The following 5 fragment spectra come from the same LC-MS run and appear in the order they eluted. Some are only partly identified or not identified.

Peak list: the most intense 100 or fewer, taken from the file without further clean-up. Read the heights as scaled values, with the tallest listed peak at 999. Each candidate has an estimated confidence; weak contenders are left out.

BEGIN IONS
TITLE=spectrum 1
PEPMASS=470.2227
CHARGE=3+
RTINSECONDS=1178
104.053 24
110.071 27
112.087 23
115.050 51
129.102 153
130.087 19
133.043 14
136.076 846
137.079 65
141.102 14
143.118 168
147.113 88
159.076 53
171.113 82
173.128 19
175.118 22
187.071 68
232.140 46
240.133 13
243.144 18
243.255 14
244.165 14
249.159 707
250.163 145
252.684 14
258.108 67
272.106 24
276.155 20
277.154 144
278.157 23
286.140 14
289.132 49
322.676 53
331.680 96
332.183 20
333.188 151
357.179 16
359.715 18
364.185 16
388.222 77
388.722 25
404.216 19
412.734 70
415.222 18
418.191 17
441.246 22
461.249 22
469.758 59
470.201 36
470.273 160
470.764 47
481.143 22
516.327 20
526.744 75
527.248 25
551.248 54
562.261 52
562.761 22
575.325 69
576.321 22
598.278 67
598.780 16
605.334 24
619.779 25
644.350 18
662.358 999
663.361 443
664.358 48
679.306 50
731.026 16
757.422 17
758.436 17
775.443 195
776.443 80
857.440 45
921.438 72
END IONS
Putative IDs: {"VADAMK[GG]QM[Oxidation]QEK": "90%"}
Modified residues: a diglycine remnant of ubiquitin on K6 and oxidation on M8
Backbone bonds with an ion: 9 of 10
Stretches of unproven order: V1-A2
Peak labels:
104.053 → Imm-M
129.102 → y1-H2O
130.087 → y1-NH3
143.118 → a2
147.113 → y1
171.113 → b2
276.155 → y2
286.140 → b3
357.179 → b4
404.216 → y3
526.744 → y7(2+)
527.248 → y7(2+) isotope
551.248 → y4
562.261 → y8(2+)
562.761 → y8(2+) isotope
619.779 → y9(2+)
679.306 → y5
857.440 → y6-CH4SO
921.438 → y6

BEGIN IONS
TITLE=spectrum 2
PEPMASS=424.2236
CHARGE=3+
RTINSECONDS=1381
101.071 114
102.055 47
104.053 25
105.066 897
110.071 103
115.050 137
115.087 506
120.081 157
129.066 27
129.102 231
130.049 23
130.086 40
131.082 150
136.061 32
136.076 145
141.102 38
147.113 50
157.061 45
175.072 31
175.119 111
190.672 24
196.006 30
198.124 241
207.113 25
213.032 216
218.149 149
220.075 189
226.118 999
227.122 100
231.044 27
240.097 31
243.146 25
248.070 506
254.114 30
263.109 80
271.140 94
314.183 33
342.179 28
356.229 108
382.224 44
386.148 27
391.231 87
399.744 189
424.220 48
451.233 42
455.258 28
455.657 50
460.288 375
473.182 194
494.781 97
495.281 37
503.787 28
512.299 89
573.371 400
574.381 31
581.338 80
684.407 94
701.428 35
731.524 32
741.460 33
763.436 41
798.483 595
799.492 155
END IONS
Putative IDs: {"SC[Carbamidomethyl]PQPQLK[GG]AK": "99%"}
Modified residues: carbamidomethylation on C2 and a diglycine remnant of ubiquitin on K8
Backbone bonds with an ion: 7 of 9
Stretches of unproven order: S1-C2, P3-Q4
Peak labels:
101.071 → Imm-Q
129.102 → y1-H2O
130.086 → y1-NH3
147.113 → y1
218.149 → y2
220.075 → a2
248.070 → b2
386.148 → internal C[Carbamidomethyl]PQ
391.231 → y6-NH3(2+)
399.744 → y6(2+)
451.233 → internal PQPQ
455.258 → y7-NH3(2+)
460.288 → y3
473.182 → b4
503.787 → y8-NH3(2+)
512.299 → y8(2+)
573.371 → y4
581.338 → internal PQLK[GG]
684.407 → y5-NH3
701.428 → y5
798.483 → y6
799.492 → y6 isotope

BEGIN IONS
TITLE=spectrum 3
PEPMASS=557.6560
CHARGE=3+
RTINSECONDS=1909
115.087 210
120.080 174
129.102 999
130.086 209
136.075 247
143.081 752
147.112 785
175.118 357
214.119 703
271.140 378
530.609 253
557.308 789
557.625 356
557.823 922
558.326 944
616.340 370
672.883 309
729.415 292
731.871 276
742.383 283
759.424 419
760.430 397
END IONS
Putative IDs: {"AAALLTK[GG]QAGTEVKR": "55%", "AAALLTKQAGTEVK[GG]R": "35%"}
Peak labels, taking the likeliest candidate:
115.087 → a2
143.081 → b2
175.118 → y1
214.119 → b3
616.340 → y10(2+)
672.883 → y11(2+)

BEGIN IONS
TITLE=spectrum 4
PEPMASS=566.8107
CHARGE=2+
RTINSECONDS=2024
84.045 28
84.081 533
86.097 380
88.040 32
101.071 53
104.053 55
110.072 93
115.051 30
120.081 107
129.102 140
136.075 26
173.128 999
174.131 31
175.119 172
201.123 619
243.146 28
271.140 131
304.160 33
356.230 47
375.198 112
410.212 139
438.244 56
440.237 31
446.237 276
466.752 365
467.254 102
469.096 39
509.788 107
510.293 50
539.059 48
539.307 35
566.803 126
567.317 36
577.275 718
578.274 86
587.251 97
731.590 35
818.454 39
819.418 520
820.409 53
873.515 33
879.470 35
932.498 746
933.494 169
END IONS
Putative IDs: {"TVLK[GG]MAAER": "99%"}
Modified residues: a diglycine remnant of ubiquitin on K4
Backbone bonds with an ion: 7 of 8
Stretches of unproven order: T1-V2
Peak labels:
84.045 → Imm-E-H2O
86.097 → Imm-L/I
104.053 → Imm-M
173.128 → a2
174.131 → a2 isotope
175.119 → y1
201.123 → b2
304.160 → y2
356.230 → internal LK[GG]
375.198 → y3
410.212 → y6(2+)
446.237 → y4
466.752 → y7(2+)
467.254 → y7(2+) isotope
577.275 → y5
578.274 → y5 isotope
819.418 → y6
932.498 → y7
933.494 → y7 isotope

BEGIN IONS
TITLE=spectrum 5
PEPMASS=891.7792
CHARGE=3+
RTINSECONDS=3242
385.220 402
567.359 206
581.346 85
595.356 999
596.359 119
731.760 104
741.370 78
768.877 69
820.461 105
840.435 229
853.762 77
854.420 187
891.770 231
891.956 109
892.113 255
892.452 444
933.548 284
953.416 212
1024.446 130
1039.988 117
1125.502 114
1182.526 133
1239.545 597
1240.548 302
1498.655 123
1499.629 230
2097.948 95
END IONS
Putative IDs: {"RLDPIPQLK[GG]C[Carbamidomethyl]VGGTAGC[Carbamidomethyl]EAYTPR": "90%"}
Modified residues: a diglycine remnant of ubiquitin on K9, carbamidomethylation on C10 and carbamidomethylation on C17
Backbone bonds with an ion: 10 of 22
Stretches of unproven order: R1-D3, P4-I5, P6-Q7, C10-V11, G16-R23
Peak labels:
385.220 → b3
567.359 → a5
581.346 → internal PQLK[GG]
595.356 → b5
596.359 → b5 isotope
741.370 → internal PQLK[GG]C[Carbamidomethyl]
820.461 → b7
840.435 → internal PQLK[GG]C[Carbamidomethyl]V
933.548 → b8
953.416 → y8
1024.446 → y9
1039.988 → y18(2+)
1125.502 → y10
1182.526 → y11
1239.545 → y12
1240.548 → y12 isotope
1498.655 → y14

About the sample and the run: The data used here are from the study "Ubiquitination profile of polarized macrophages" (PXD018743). The sample analysed here came from Mus musculus. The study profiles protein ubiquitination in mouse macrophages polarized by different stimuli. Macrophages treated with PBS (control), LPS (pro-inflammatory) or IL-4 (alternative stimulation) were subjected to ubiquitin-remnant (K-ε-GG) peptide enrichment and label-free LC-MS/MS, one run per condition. Urea lysis, DTT reduction, iodoacetamide alkylation, trypsin digestion, C18 desalting, K-ε-GG antibody enrichment (PTMScan); nanoLC on 30 cm C18 column, Q Exactive Plus data-dependent top 10, positive mode. Digestion protease: trypsin. The experiment used HCD for fragmentation.